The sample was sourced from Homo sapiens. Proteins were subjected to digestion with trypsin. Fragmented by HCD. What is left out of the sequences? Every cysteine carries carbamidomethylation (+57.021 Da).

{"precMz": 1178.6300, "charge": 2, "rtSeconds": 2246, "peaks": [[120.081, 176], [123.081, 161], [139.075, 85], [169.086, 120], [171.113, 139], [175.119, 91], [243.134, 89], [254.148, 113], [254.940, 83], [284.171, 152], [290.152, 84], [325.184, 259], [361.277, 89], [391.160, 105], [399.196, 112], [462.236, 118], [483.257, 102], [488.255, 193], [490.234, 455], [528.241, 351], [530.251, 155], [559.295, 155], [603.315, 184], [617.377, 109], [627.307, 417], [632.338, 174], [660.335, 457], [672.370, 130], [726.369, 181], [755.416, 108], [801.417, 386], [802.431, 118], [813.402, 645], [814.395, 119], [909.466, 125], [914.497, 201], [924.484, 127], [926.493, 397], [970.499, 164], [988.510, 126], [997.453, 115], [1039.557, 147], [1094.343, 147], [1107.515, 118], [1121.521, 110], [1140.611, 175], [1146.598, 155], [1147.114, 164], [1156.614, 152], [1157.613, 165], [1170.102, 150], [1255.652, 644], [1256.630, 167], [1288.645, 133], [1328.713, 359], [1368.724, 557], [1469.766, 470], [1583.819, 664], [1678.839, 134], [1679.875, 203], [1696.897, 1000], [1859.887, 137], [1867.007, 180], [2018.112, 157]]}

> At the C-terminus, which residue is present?
It is lysine (K).

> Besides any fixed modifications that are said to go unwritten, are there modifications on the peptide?
Yes. To be listed: oxidation on M5.

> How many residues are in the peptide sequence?
Residues: 22.

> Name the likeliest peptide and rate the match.
AVTAM(ox)GILNTIDTLLSVVEDHK
Confidence: near certain

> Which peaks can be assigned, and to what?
{"1696.90": "y15", "1583.82": "y14", "813.40": "y7", "1255.65": "y11", "1368.72": "y12", "1469.77": "y13", "660.34": "b7", "490.23": "b5", "627.31": "y5", "926.49": "y8", "528.24": "y4", "325.18": "b4-H2O", "1679.88": "y15-NH3", "726.37": "y6", "1867.01": "y17", "1140.61": "y10", "632.34": "a7", "970.50": "b10-H2O", "284.17": "y2", "1170.10": "prec-NH3++", "1039.56": "y9", "171.11": "b2", "988.51": "b10", "909.47": "y8-NH3", "462.24": "a5", "254.15": "b3-H2O", "399.20": "y3", "755.42": "b8-H2O", "483.26": "b6-CH4SO"}

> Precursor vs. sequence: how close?
The calculated value is m/z 1178.6251, and the resulting error is +4.2 ppm.

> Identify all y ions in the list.
y2, y3, y4, y5, y6, y7, y8, y9, y10, y11, y12, y13, y14, y15 and y17.